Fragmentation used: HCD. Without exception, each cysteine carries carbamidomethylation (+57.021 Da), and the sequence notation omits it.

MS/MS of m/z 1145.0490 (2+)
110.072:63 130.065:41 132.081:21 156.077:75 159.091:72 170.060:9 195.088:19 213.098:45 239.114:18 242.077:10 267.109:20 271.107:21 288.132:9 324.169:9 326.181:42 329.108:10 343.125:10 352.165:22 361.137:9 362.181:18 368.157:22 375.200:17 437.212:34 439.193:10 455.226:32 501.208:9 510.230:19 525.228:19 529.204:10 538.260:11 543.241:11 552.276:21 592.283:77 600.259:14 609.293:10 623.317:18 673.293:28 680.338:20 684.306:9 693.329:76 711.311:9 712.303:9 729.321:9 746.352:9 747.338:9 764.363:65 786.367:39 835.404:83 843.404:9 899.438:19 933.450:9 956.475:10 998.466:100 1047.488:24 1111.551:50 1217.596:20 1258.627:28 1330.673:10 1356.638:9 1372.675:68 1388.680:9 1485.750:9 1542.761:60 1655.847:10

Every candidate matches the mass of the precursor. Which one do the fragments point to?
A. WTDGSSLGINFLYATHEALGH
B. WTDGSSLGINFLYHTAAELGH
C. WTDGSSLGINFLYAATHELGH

Select C (WTDGSSLGINFLYAATHELGH). Count the b and y ions that match: 14 for A, 14 for B and 17 for C.

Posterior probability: 0.99
Marked peaks:
Imm-H	110.072
y1	156.077
Imm-W	159.091
y2-H2O	195.088
y2	213.098
internal TH	239.114
internal HE	267.109
b2	288.132
y3	326.181
internal TDGS	361.137
internal THE	368.157
internal INF	375.200
y4-H2O	437.212
internal ATHE	439.193
y4	455.226
b5-H2O	529.204
y5	592.283
y6	693.329
b7-H2O	729.321
y7-H2O	746.352
b7	747.338
y7	764.363
y8	835.404
y9	998.466
y10	1111.551
y11	1258.627
y12	1372.675
y13	1485.750
y14	1542.761
y15	1655.847